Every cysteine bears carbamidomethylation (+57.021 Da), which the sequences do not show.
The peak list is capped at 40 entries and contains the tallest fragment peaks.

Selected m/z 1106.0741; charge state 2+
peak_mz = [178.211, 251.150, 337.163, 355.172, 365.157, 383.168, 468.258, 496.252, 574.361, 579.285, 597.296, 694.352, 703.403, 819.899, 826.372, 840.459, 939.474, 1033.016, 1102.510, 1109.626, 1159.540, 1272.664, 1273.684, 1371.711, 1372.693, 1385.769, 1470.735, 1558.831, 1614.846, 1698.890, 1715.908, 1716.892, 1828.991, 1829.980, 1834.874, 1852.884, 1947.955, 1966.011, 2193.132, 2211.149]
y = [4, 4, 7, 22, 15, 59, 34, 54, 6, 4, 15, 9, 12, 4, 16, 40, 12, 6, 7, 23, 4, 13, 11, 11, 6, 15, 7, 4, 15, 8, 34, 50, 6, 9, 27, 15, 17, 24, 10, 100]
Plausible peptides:
1) TGSHITGGDLYGLVHENTLVK (confidence 99%)
Modified residues: none; Formula: C97H155N27O32; Monoisotopic mass: 2210.1331 Da; Precursor error: +0.2 ppm; Intensity explained: 82%; Backbone bonds with an ion: 12 of 20; Order taken from the database: T1-S3, G7-D9, L10-Y11, L13-V14, N17-T18, L19-V20
Peaks accounted for: 251.150: int HI | 355.172: a4 | 365.157: b4-H2O | 383.168: b4 | 468.258: a5 | 496.252: b5 | 574.361: y5 | 579.285: b6-H2O | 597.296: b6 | 703.403: y6 | 826.372: b9 | 840.459: y7 | 1033.016: b20^2 | 1102.510: b11 | 1109.626: y10 | 1159.540: b12 | 1371.711: b14 | 1385.769: y12 | 1614.846: y15 | 1698.890: y16-NH3 | 1715.908: y16 | 1828.991: y17 | 1829.980: y17+i | 1834.874: b18-H2O | 1852.884: b18 | 1947.955: b19-H2O | 1966.011: y18 | 2211.149: precursor

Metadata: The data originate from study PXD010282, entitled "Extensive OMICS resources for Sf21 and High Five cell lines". Species listed for the study: Spodoptera frugiperda and Trichoplusia ni. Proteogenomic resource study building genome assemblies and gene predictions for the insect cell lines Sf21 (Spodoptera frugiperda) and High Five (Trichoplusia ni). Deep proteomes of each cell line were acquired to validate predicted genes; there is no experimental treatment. Sample details: strain: High Five; material: cells; extract: tryptic peptides, high pH reversed-phase prefractionated; method: MaxQuant Andromeda peak list, HCD FTMS. The peptides result from digestion with trypsin. Note that fragments of known charge are reported as if singly charged.